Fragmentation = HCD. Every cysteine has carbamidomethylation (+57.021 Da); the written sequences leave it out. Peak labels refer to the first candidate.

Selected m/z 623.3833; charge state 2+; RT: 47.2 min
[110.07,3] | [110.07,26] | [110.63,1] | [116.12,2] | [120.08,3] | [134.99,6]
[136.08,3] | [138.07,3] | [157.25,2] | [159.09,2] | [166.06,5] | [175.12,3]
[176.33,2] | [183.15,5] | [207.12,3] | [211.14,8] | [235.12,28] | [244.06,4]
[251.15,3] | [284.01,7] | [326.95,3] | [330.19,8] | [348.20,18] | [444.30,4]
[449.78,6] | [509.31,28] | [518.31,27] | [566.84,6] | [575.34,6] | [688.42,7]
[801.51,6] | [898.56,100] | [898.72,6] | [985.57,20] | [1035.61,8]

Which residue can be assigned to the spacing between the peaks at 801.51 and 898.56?
Between the peaks lies a gap of 97.05, matching proline (P), for which the residue mass is 97.05.

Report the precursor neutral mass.
1244.752 Da, the result of (m/z minus 1.00728) times 2.

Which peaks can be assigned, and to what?
y1 175.12
y4 444.30
y5 575.34
y6 688.42
y7 801.51
y8 898.56
y8²⁺ 449.78
y9 1035.61
y9²⁺ 518.31
y10²⁺ 566.84
b2 211.14
b3 348.20
b3-H2O 330.19
a2 183.15
internal PH-CO 207.12
internal PH 235.12
immonium H 110.07

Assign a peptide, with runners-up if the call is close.
- IPHPLIMGVIR, 0.99

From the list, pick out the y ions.
y1, y4, y5, y6, y7, y8, y9 and y10.